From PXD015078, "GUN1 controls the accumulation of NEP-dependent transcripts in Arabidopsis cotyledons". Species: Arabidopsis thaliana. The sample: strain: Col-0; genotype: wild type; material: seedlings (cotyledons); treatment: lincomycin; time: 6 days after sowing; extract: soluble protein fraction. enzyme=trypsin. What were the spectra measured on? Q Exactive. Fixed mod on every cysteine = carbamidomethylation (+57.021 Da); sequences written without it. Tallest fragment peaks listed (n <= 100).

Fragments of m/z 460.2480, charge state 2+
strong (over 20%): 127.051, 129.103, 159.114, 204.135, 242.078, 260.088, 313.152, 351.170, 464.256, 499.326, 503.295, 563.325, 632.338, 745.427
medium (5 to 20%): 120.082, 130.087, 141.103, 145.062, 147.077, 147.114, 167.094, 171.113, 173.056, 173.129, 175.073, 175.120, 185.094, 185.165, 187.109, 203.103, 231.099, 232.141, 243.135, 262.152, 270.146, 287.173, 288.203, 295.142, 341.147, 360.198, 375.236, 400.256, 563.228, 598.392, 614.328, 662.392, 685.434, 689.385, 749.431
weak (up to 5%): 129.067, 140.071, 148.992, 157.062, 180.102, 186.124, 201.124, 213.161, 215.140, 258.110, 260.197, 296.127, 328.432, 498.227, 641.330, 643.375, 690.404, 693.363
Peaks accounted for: 147.08: a2 | 157.06: b2-18 | 175.07: b2 | 175.12: y1 | 262.15: y2 | 270.15: b3-18 | 375.24: y3 | 503.30: y4 | 614.33: y5-18 | 632.34: y5 | 745.43: y6
Hits:
  SSLEQISR: 99%
Elemental formula: C37H66N12O15 | Theoretical neutral mass: 918.4771 Da | Error: +4.8 ppm | Explained intensity: 21% | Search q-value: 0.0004 | Observed mass: 918.481 Da